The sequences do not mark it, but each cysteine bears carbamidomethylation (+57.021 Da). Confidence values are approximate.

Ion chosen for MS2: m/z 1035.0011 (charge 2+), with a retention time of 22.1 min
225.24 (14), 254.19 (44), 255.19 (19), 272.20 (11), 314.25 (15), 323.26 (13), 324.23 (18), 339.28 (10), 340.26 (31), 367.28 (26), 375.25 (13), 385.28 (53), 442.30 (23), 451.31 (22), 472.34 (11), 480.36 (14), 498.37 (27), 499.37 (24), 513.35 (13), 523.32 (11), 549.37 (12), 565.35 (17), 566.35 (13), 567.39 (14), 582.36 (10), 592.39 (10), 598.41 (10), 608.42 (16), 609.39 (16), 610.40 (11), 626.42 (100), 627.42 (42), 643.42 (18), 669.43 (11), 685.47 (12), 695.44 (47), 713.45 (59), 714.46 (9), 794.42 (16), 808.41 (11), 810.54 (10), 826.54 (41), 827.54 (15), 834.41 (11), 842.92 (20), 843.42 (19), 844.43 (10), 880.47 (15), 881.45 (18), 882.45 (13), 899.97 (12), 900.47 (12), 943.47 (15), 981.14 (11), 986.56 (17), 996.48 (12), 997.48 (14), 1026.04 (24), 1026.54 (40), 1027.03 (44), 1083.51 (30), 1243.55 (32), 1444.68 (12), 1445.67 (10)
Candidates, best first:
1. ALSLLQSLCSDSNDNYLR, 99%
Mods: only the fixed ones; Formula: C86H141N25O32S; Mass error: -0.9 ppm; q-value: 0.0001; From protein: Vacuole morphology and inheritance protein 14 (VAC14, Q06708); Position in protein: 541-558; Organism: Saccharomyces cerevisiae; Precursor neutral mass: 2067.988 Da
Assignments:
- b3-H2O, 254.19
- b3, 272.20
- b4-H2O, 367.28
- b4, 385.28
- y3, 451.31
- b5-H2O, 480.36
- b5, 498.37
- y4, 565.35
- a6, 598.41
- b6-H2O, 608.42
- b6, 626.42
- b6 M+1, 627.42
- a7, 685.47
- b7-H2O, 695.44
- b7, 713.45
- b7 M+1, 714.46
- y6, 794.42
- b8, 826.54
- b8 M+1, 827.54
- y14 2+, 842.92
- y7, 881.45
- y7 M+1, 882.45
- b9, 986.56
- y8, 996.48
- precursor-H2O 2+, 1026.04
- y9, 1083.51
- y10, 1243.55

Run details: organism=Saccharomyces cerevisiae. Sample conditions: strain: BY4741; material: isolated vacuoles; genotype: vps35 deletion; time: stationary phase. The peptides come from proteins digested with trypsin. MS2 resolution: low (0.5 m/z tolerance).